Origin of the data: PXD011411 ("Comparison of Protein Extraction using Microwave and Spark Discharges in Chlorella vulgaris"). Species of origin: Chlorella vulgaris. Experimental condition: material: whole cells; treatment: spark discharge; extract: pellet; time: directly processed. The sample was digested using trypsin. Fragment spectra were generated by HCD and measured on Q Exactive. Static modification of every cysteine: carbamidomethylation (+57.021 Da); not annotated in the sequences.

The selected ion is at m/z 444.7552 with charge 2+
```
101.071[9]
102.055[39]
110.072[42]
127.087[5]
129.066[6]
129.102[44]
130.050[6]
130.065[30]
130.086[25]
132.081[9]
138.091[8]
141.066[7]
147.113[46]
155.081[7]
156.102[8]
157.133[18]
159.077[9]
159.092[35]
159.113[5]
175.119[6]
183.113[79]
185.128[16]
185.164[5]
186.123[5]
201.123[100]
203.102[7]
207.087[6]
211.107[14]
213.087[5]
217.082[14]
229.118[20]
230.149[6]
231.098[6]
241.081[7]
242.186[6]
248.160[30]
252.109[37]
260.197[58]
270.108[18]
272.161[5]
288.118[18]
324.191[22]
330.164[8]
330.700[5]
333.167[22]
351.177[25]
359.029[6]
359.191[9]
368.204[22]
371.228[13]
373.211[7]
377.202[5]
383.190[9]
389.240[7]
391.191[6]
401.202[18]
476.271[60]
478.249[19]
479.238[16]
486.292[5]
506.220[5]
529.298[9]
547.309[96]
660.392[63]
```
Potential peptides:
  EVLASELK (confidence 0.99)
Chemical formula: C39H69N9O14; Theoretical neutral mass: 887.4964 Da; Precursor error: -0.6 ppm; Explained intensity: 59%; Bond coverage: 6 of 7; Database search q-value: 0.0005; From protein: Uncharacterized protein (D9Q98_005393, A0A9D4TLV7); Measured neutral mass: 887.496 Da
Labelled peaks: a1 at 102.055, y1-H2O at 129.102, y1-NH3 at 130.086, int AS-H2O at 141.066, y1 at 147.113, int LA-CO at 157.133, int AS at 159.077, int LA at 185.128, a2 at 201.123, b2-H2O at 211.107, int SE at 217.082, b2 at 229.118, y2-H2O at 242.186, y2 at 260.197, int ASE-H2O at 270.108, int LAS at 272.161, int ASE at 288.118, b3-H2O at 324.191, int SEL at 330.164, y6^2 at 330.700, y3-H2O at 371.228, y3 at 389.240, int LASE at 401.202, y4 at 476.271, y5-H2O at 529.298, y5 at 547.309, y6 at 660.392
Likely co-fragmented peptide: HNVQEGWTETK, 3+, precursor 443.55. Ions: y2 at 248.160, b2 at 252.109, b3 at 351.177, y3 at 377.202, y4 at 478.249, b4 at 479.238